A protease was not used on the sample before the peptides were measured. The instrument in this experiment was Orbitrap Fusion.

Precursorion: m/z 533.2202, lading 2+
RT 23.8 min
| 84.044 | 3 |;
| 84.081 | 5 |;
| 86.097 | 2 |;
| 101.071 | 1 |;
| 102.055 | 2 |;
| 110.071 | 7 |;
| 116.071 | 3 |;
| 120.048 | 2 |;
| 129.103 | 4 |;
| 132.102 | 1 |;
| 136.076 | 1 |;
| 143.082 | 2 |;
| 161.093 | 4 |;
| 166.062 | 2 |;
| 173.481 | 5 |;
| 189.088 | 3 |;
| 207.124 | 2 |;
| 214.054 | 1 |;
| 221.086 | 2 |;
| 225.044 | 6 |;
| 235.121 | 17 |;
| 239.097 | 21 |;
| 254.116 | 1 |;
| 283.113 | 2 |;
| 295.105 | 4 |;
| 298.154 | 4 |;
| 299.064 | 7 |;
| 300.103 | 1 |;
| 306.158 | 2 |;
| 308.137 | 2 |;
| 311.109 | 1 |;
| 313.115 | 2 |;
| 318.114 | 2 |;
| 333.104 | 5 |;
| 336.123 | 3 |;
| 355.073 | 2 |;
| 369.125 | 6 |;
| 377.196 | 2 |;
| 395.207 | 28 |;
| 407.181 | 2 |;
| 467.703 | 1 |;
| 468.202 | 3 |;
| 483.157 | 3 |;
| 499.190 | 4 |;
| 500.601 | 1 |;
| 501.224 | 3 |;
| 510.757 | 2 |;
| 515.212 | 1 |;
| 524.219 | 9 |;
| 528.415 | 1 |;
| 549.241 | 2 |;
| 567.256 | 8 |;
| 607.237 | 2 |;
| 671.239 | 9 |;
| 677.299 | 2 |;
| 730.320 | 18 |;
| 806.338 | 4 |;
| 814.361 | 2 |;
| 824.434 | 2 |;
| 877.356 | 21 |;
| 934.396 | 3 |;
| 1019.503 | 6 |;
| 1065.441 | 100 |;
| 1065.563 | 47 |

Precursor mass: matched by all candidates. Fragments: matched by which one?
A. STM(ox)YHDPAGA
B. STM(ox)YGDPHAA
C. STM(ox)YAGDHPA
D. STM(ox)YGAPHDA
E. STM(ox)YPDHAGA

B, that is, STM(ox)YGDPHAA. Matches (b and y ions) = 6 for A, 10 for B, 6 for C, 6 for D and 6 for E.

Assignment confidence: confident
Assigned peaks:
* 110.071 = imm H
* 136.076 = imm Y
* 143.082 = y2-H2O
* 161.093 = y2
* 189.088 = b2
* 298.154 = y3
* 306.158 = PHA internal
* 318.114 = b3-H2O
* 336.123 = b3
* 377.196 = y4-H2O
* 395.207 = y4
* 483.157 = M(ox)YGD internal
* 499.190 = b4
* 501.224 = prec-CH4SO²⁺
* 524.219 = prec-H2O²⁺
* 549.241 = y6-H2O
* 567.256 = y6
* 607.237 = b6-CH4SO
* 671.239 = b6
* 730.320 = y7
* 877.356 = y8
* 1065.441 = prec